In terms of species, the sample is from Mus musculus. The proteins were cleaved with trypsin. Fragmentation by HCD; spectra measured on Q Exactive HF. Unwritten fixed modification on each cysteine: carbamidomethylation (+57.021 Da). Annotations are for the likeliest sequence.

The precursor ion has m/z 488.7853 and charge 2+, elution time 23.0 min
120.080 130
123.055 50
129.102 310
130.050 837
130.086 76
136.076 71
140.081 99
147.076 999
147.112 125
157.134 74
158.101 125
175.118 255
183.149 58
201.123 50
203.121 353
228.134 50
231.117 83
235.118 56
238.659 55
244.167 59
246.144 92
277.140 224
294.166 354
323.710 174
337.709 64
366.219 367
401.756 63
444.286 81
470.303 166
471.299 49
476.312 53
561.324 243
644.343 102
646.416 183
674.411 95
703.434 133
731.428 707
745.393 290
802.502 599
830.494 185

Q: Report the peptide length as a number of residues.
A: It has 9 residues.

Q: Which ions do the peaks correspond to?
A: y1 = 147.076, y1-NH3 = 130.050, b7 = 731.428, a8 = 802.502, b7(2+) = 366.219, b2 = 294.166, b5 = 561.324, b2-NH3 = 277.140, b8 = 830.494, a6 = 646.416, a7 = 703.434, b6 = 674.411, y2 = 246.144, b6(2+) = 337.709, y2-H2O = 228.134

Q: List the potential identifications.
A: HRPIGIGVQ (high)